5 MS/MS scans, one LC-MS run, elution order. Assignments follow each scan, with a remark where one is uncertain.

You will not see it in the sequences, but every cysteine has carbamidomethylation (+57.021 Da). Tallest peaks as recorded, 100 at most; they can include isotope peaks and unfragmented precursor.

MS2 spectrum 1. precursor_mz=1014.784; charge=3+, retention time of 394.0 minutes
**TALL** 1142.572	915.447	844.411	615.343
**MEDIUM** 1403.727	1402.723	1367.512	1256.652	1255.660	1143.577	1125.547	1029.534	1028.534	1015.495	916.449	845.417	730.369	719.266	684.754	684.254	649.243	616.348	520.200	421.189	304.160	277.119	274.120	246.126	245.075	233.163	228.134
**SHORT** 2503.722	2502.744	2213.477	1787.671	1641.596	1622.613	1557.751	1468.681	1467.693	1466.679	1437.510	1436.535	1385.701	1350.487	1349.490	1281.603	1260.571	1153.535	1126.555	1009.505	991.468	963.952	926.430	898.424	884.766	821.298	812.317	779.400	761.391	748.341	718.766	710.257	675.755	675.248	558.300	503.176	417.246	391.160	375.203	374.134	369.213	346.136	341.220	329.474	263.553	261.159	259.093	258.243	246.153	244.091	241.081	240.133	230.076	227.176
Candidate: QDFEEN(+0.98)GSMDNVCLFLNLANDPTIER (prob. 0.90)
Ions assigned:
304.160,y2
417.246,y3
615.343,y5
730.369,y6
844.411,y7
915.447,y8
1028.534,y9
1142.572,y10
1255.660,y11
1402.723,y12
244.091,b2
391.160,b3
520.200,b4
649.243,b5
821.298,b7
1367.512,b12
1787.671,b15
898.424,y8-NH3
1125.547,y10-NH3
1385.701,y12-NH3
374.134,b3-NH3
503.176,b4-NH3
1349.490,b12-H2O
1622.613,b14-H2O
228.134,internal-LN
230.076,internal-DN
233.163,internal-LF-CO
241.081,internal-EE-H2O
245.075,internal-EN(+0.98)
246.126,internal-CL-CO
259.093,internal-EE
261.159,internal-LF
274.120,internal-CL
277.119,internal-FE
375.203,internal-FLN
421.189,internal-CLF
616.348,y5 M+1
845.417,y7 M+1
916.449,y8 M+1
1029.534,y9 M+1
1126.555,y10-NH3 M+1
1143.577,y10 M+1
1350.487,b12-H2O M+1
1403.727,y12 M+1

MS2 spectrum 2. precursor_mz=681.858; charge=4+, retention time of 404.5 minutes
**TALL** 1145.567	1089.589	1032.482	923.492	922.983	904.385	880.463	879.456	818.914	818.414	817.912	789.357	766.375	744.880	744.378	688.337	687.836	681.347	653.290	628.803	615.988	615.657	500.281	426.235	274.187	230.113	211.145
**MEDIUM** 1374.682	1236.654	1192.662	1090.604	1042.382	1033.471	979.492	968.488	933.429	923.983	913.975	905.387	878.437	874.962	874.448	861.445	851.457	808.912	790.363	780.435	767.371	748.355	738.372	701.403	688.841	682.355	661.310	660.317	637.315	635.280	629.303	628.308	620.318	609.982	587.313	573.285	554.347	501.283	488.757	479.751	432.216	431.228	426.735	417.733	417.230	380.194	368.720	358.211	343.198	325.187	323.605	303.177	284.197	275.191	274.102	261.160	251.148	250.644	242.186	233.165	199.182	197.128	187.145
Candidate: DGTIEHLLPLFLTQLKDECPEVR picked at isotope +1 (prob. 0.99)
Ions assigned:
274.187,y2
500.281,y4
250.644,y4^2
660.317,y5
789.357,y6
904.385,y7
1032.482,y8
1145.567,y9
573.285,y9^2
637.315,y10^2
1374.682,y11
687.836,y11^2
744.378,y12^2
817.912,y13^2
874.448,y14^2
922.983,y15^2
615.657,y15^3
274.102,b3
653.290,b6
766.375,b7
879.456,b8
488.757,b9^2
1089.589,b10
1236.654,b11
628.308,y10-H2O^2
628.803,y10-NH3^2
808.912,y13-H2O^2
913.975,y15-H2O^2
635.280,b6-H2O
748.355,b7-H2O
861.445,b8-H2O
431.228,b8-H2O^2
479.751,b9-H2O^2
851.457,a8
211.145,internal-LP
230.113,internal-TQ
233.165,internal-LF-CO
242.186,internal-LK
251.148,internal-HL
261.160,internal-LF
325.187,internal-LTQ-H2O
343.198,internal-LTQ
358.211,internal-PLF
380.194,internal-IEH
275.191,y2 M+1
501.283,y4 M+1
615.988,y15^3 M+1
629.303,y10-NH3^2 M+1
688.337,y11^2 M+1
688.841,y11^2 M+2
744.880,y12^2 M+1
790.363,y6 M+1
818.414,y13^2 M+1
818.914,y13^2 M+2
880.463,b8 M+1
905.387,y7 M+1
923.492,y15^2 M+1

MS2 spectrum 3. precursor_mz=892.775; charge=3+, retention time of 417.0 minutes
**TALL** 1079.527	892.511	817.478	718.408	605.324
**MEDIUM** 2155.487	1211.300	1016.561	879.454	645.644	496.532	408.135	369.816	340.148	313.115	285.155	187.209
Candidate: GVIDYESVSELQYLDM(+15.99)VLSETLR picked at isotope +1 (prob. 0.60); or none of these (prob. 0.40)
Ions assigned:
605.324,y5
718.408,y6
817.478,y7
1079.527,y9

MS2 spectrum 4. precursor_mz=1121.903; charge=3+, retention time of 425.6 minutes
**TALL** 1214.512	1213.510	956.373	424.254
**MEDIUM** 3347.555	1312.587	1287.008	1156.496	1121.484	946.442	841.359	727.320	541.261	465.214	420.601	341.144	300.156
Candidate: GEIPENSLIEYPVLNIVGLVGSIDNDFCGTK picked at isotope +1 (prob. 0.85); or none of these (prob. 0.15)
Ions assigned:
465.214,y4
841.359,y7
956.373,y8
1156.496,y10
1213.510,y11
1312.587,y12
300.156,b3
727.320,b7
341.144,internal-PEN
424.254,internal-PVLN
541.261,internal-PENSL
1214.512,y11 M+1

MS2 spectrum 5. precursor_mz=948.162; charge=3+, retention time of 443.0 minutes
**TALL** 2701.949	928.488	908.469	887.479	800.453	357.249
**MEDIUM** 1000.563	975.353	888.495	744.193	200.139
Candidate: NLMDLIDLVPSLCEDLLSSIDQPLK picked at isotope +1 (prob. 0.60); or none of these (prob. 0.40)
Ions assigned:
357.249,y3
800.453,y7
887.479,y8
1000.563,y9
928.488,b8
200.139,a2

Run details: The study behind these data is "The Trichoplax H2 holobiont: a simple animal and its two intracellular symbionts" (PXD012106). Organism of origin: Trichoplax sp. H2. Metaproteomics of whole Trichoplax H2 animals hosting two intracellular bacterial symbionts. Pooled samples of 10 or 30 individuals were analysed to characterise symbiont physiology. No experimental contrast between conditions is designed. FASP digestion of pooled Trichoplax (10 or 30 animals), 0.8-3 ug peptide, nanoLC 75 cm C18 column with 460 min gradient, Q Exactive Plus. Conditions of this sample: material: whole animals. The digestion used trypsin. Fragment ions were generated by HCD.